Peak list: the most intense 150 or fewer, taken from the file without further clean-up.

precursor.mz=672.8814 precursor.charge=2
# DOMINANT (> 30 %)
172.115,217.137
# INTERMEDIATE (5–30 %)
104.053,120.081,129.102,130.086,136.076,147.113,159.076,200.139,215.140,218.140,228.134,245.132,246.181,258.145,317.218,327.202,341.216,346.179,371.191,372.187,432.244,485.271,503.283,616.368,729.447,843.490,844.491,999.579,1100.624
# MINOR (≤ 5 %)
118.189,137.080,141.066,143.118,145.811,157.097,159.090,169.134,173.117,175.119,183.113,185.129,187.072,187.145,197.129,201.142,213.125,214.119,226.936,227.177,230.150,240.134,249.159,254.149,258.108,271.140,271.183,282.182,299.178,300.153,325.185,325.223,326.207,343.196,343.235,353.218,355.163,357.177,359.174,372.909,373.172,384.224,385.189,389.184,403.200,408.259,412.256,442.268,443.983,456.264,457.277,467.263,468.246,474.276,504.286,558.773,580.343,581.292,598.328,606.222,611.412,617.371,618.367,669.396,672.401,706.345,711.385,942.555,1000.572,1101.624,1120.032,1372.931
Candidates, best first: not identified

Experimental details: The protein sample was treated with trypsin for digestion. The mass spectrometer used was Q Exactive, with HCD as the fragmentation method.